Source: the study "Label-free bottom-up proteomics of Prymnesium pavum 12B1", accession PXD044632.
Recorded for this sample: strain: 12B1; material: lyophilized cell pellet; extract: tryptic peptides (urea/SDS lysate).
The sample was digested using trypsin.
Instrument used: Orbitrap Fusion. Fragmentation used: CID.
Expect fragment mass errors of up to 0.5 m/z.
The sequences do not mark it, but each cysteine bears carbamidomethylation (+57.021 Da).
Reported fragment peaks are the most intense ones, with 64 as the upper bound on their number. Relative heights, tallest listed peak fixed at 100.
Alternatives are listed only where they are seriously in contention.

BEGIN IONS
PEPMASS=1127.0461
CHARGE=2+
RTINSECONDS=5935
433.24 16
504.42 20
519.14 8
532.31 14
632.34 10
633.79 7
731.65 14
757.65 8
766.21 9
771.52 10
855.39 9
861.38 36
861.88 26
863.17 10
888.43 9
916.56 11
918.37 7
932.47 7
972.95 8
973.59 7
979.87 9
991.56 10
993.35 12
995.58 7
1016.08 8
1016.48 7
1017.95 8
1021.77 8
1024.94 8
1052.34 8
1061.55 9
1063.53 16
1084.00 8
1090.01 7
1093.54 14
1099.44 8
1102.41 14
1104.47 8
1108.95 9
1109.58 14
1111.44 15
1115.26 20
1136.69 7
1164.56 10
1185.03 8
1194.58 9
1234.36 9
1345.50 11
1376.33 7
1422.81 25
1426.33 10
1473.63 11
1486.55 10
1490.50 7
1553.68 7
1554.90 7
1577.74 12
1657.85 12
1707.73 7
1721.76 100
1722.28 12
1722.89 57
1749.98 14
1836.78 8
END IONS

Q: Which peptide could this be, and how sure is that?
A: VFEGVPAMGQTYNQVQSEIR, 99%

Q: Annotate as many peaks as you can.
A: 504.42 (y(4)), 632.34 (y(5) +Q), 731.65 (y(6) +V), 973.59 (y(8) +NQ), 1136.69 (y(9) +Y), 1422.81 (y(12) +GQT), 1553.68 (y(13) +M), 1721.76 (y(15) +PA), 861.38 (y(15) 2+), 433.24 (b(4)), 532.31 (b(5) +V), 888.43 (b(9)), 1016.48 (b(10) +Q), 1749.98 (b(16)), 1836.78 (b(17) +S)

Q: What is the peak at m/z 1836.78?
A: Peak m/z 1836.78 -> b(17): the first 17 residues (VFEGVPAMGQTYNQVQS), charge 1+.

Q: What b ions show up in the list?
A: b4, b5, b9, b10, b16 and b17.